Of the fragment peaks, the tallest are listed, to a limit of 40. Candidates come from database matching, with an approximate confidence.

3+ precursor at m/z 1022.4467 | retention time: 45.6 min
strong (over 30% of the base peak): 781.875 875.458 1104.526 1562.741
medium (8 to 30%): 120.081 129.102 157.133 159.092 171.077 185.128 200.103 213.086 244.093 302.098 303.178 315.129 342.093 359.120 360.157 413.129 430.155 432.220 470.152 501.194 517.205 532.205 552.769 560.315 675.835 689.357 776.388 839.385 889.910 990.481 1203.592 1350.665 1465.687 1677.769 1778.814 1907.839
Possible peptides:
1. IAQDDAGADDWETDPDFVNDVSEKEQR (99%)
Mods: none
Explained intensity: 89%
Protein match: Src substrate cortactin (CTTN, Q14247)
Position in protein: 12-38
Organism: Homo sapiens
Precursor neutral mass: 3064.318 Da
Peak assignments: y2 +QR = 303.178, y3 +E = 432.220, y4 +K = 560.315, y5 +E = 689.357, y6 +S = 776.388, y7 +V = 875.458, y8 +D = 990.481, y9 +N = 1104.526, y9 2+ = 552.769, y10 +V = 1203.592, y11 +F = 1350.665, y11 2+ = 675.835, y12 +D = 1465.687, y13 +P = 1562.741, y13 2+ = 781.875, y14 +D = 1677.769, y14 2+ = 839.385, y15 +T = 1778.814, y15 2+ = 889.910, y16 +E = 1907.839, b2 +IA = 185.128, a2 = 157.133, int AQ = 200.103, int DP = 213.086, int QD = 244.093, int DDA = 302.098, int AQD = 315.129, int QDD = 359.120, int PDF = 360.157, int AQDD = 430.155, int DWET = 532.205, imm F = 120.081, imm W = 159.092

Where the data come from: The sample was prepared from Homo sapiens. The sample: clinical group: histologically normal; time: fetal; material: testis; extract: basic reversed-phase peptide fractionation; method: basic reversed-phase fractionation, LTQ Orbitrap Elite; fraction: 06. Fragmentation method: HCD.